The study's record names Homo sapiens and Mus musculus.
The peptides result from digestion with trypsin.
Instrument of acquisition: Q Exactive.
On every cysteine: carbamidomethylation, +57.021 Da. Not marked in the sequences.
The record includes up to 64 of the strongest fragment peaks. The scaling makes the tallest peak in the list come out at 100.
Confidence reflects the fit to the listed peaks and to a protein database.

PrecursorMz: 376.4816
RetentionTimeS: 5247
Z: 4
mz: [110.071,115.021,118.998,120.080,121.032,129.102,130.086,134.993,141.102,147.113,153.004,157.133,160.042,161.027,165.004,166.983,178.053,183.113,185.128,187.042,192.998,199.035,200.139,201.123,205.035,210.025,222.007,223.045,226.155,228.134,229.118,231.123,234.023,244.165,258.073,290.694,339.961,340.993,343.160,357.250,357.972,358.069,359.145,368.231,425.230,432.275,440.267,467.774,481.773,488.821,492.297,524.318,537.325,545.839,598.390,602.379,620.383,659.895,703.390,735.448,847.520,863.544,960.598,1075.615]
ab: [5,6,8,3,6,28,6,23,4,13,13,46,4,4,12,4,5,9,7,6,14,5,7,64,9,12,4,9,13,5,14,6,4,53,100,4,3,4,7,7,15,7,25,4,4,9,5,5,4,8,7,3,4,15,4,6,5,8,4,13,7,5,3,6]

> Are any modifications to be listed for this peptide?
No modifications to list.

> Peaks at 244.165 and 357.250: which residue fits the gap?
The gap amounts to 113.085; the matching residue is leucine or isoleucine (L/I) at residue mass 113.084.

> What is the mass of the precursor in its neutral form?
A neutral mass of 1501.897 Da follows from (m/z − 1.00728) × 4.

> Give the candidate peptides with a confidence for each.
- ALDLNLKHQILPK [0.99]

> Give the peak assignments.
y2 = 244.165; a2 = 157.133; y1-H2O = 129.102; y9^2+ = 545.839; y2-H2O = 226.155; y6 = 735.448; y1 = 147.113; y7^2+ = 432.275; y11^2+ = 659.895; y8^2+ = 488.821; y3 = 357.250; b2 = 185.128; internal-DLN = 343.160; y1-NH3 = 130.086; y10^2+ = 602.379; y7 = 863.544; immonium H = 110.071; y11^3+ = 440.267; y9-NH3^2+ = 537.325; y5 = 598.390; y6^2+ = 368.231

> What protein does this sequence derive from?
Cytochrome b-c1 complex subunit 7 (UQCRB, P14927, Homo sapiens), residues 66 to 78.